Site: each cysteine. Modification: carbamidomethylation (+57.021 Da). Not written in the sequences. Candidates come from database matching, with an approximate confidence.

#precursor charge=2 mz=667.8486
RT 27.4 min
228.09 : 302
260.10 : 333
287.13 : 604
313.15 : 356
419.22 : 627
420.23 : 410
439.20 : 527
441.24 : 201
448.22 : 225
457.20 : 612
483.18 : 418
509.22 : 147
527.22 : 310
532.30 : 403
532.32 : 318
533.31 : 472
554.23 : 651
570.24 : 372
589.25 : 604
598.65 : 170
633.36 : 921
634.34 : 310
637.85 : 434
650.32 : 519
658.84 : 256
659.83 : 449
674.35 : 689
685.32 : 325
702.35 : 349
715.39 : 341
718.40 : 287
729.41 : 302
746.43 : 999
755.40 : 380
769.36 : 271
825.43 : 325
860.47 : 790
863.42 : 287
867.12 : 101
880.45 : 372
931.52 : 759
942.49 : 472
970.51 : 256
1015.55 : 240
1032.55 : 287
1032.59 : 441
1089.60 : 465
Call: SGTGTANLTIANSK, very strong
Calculated monoisotopic mass: 1333.6838 Da; Precursor error: -0.8 ppm; Cleavages seen: 8 of 13; Termini: one end was not made by the enzyme; Order not shown by the fragments: S1-T3, A11-K14
Interpreted peaks:
419.22: y4
532.30: y5
633.36: y6
746.43: y7
860.47: y8
931.52: y9
1032.55: y10
1089.60: y11
589.25: b7
702.35: b8
729.41: y7-NH3
1015.55: y10-NH3
228.09: b3-H2O
457.20: b6-H2O
685.32: b8-NH3
674.35: a8
658.84: precursor-H2O^2+

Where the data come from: The origin of the sample is Flavobacterium johnsoniae. Sample conditions: medium: CYE medium. Protease used: trypsin. Which instrument? timsTOF Pro.